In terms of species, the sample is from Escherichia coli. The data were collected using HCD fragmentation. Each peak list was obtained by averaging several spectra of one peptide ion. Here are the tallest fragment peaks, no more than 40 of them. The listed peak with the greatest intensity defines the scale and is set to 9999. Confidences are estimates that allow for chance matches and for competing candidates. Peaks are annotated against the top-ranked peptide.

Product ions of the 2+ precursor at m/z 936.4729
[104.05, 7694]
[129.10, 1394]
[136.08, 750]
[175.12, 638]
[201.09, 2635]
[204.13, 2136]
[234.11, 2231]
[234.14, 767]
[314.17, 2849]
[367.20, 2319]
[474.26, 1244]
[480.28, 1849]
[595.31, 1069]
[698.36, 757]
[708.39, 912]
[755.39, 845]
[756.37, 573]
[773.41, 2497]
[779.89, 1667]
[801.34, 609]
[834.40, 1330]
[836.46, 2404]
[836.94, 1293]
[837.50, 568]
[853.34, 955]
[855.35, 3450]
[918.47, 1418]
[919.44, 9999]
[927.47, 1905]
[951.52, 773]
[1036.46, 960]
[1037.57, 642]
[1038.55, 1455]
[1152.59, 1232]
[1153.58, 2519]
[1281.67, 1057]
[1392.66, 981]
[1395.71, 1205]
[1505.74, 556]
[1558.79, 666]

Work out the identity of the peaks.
{"y(2) +GK": 204.13, "y(3) +Y": 367.20, "y(4) +L": 480.28, "y(5) +D": 595.31, "y(6) +L": 708.39, "y(8) +N(+0.98)K": 951.52, "y(9) +S": 1038.55, "y(10) +D": 1153.58, "y(11) +K": 1281.67, "y(12) +N": 1395.71, "y(12)^2+": 698.36, "y(13) +Y": 1558.79, "y(13)^2+": 779.89, "b(2) +AE": 201.09, "b(3) +I": 314.17, "b(7)": 834.40, "b(9) +SN(+0.98)": 1036.46, "b(12) +KLD": 1392.66, "b(13) +L": 1505.74, "y(1)-H2O": 129.10, "p-H2O^2+": 927.47, "Imm-Y": 136.08}

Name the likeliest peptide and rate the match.
AEIYNKDSN(+0.98)KLDLYGK
Confidence: 0.99
Could also be: none